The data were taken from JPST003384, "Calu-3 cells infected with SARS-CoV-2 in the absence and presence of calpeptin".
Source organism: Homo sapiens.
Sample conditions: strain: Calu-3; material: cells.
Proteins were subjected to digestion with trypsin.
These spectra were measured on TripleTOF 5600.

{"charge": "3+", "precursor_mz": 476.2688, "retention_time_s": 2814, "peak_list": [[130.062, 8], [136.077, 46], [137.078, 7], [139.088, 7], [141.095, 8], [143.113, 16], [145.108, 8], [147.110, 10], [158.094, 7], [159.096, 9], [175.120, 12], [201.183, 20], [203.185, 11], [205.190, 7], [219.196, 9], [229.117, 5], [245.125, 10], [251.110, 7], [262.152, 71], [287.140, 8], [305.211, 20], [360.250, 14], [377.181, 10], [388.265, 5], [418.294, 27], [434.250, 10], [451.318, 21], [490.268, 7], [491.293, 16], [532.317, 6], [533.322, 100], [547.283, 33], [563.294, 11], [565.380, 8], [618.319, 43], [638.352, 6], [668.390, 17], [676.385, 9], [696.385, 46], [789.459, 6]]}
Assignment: [iTRAQ8plex]-IDYIAGLDSR
Posterior probability: 0.99
Modifications: an iTRAQ 8-plex tag on the N-terminus | Explained intensity: 66% | Bonds covered: 9 of 9 | Protein's organism: Homo sapiens | Measured neutral mass: 1425.785 Da
Interpreted peaks:
b2: 533.322
y2: 262.152
imm(Y): 136.077
b3: 696.385
y6: 618.319
y5: 547.283
b1: 418.294
cleaved tag: 305.211
a3: 668.390
y1: 175.120
y3: 377.181
y2-NH3: 245.125
y4: 490.268
imm(Y) isotope: 137.078
y1-NH3: 158.094
int LD: 229.117